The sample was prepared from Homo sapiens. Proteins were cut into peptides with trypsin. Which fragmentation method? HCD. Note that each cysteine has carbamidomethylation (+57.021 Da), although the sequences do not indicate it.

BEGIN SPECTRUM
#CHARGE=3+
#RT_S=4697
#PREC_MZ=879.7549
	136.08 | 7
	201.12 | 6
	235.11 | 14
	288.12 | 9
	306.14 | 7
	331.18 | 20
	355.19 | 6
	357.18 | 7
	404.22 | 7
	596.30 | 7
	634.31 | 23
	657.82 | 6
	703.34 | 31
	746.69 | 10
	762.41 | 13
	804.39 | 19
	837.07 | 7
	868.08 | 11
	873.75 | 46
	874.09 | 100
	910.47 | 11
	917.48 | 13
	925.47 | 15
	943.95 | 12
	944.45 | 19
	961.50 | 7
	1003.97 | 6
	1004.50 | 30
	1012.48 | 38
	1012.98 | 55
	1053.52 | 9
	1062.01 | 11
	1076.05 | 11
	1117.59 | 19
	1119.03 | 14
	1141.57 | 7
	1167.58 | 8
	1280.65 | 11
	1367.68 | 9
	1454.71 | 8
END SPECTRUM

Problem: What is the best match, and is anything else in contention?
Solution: EGTINVHDVETQFNQYKTEAASR
Certainty: very strong
Could also be: none

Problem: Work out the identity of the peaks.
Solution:
Y immonium: 136.08
b3: 288.12
y4: 404.22
b6-18: 596.30
y6: 634.31
y11^2: 657.82
y7: 762.41
parent-18^3: 873.75
parent-17^3: 874.09
y8: 925.47
y16^2: 943.95
y16^2+i: 944.45
y17-17^2: 1003.97
y17^2: 1012.48
y17^2+i: 1012.98
y9: 1053.52
y18^2: 1062.01
y19^2: 1119.03
y10: 1167.58